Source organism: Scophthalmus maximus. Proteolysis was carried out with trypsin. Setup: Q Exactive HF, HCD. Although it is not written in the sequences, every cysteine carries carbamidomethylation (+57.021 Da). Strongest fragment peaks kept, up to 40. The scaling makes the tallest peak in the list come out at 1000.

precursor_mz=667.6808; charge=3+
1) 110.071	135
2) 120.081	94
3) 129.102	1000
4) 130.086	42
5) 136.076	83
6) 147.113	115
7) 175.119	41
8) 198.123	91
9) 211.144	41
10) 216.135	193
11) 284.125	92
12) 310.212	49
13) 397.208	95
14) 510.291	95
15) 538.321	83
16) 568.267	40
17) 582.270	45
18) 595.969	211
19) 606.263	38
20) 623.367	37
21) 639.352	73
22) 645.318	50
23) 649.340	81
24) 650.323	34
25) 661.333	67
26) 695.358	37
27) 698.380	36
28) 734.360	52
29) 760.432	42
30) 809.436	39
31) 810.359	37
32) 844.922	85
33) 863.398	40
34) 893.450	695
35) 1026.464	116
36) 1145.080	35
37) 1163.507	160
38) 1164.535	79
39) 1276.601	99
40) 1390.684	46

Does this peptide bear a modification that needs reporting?
No.

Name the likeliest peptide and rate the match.
SKPGELIIHYELEESEK [99%]

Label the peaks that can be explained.
129.102 y1-H2O, 893.450 y15^2, 595.969 y15^3, 216.135 b2, 1163.507 y9, 110.071 Imm-H, 1026.464 y8, 147.113 y1, 1276.601 y10, 510.291 int PGELI, 397.208 int PGEL, 284.125 int PGE, 198.123 b2-H2O, 844.922 y14^2, 136.076 Imm-Y, 734.360 y6, 582.270 y9^2, 130.086 y1-NH3, 863.398 y7, 695.358 y11^2